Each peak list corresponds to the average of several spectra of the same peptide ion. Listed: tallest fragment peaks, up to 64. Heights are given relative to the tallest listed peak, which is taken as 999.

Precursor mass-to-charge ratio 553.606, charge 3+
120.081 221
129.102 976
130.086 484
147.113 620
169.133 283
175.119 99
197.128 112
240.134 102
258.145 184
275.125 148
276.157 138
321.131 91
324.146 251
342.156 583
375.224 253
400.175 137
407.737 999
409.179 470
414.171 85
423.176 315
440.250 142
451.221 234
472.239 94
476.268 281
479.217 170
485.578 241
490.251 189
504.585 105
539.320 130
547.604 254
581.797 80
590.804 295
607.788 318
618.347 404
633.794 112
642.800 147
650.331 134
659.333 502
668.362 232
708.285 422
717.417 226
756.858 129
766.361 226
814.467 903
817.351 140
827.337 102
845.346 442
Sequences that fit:
- FGHHGGN[Deamidated]HPVKDVEK [99%]
Modified residues: deamidation on N7 | Theoretical neutral mass: 1657.7961 Da | Intensity explained: 89% | From protein: Carbamoyl phosphate synthase small chain (carA, P0A6F1) | Protein positions: 288-302 | Taxon: Escherichia coli | Stretches of unproven order: G5-N7
Fragment matches:
120.081 221 imm F
129.102 976 y1-H2O
130.086 484 y1-NH3
147.113 620 y1
169.133 283 int. PV-CO
175.119 99 ?
197.128 112 int. PV
240.134 102 ?
258.145 184 y2-H2O
275.125 148 int. HH
276.157 138 y2
321.131 91 ?
324.146 251 b3-H2O
342.156 583 b3
375.224 253 y3
400.175 137 ?
407.737 999 y7++
409.179 470 ?
414.171 85 b8-H2O++
423.176 315 b8++
440.250 142 int. PVKD
451.221 234 a4
472.239 94 y4-H2O
476.268 281 y8++
479.217 170 b4
485.578 241 y13+++
490.251 189 y4
504.585 105 y14+++
539.320 130 int. PVKDV
547.604 254 parent-H2O+++
581.797 80 y11-H2O++
590.804 295 y11++
607.788 318 ?
618.347 404 y5
633.794 112 b12-H2O++
642.800 147 b12++
650.331 134 y12-H2O++
659.333 502 y12++
668.362 232 int. PVKDVE
708.285 422 b7
717.417 226 y6
756.858 129 b14++
766.361 226 ?
814.467 903 y7
817.351 140 a8
827.337 102 b8-H2O
845.346 442 b8

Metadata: Organism(s): Escherichia coli. The experiment used HCD for fragmentation.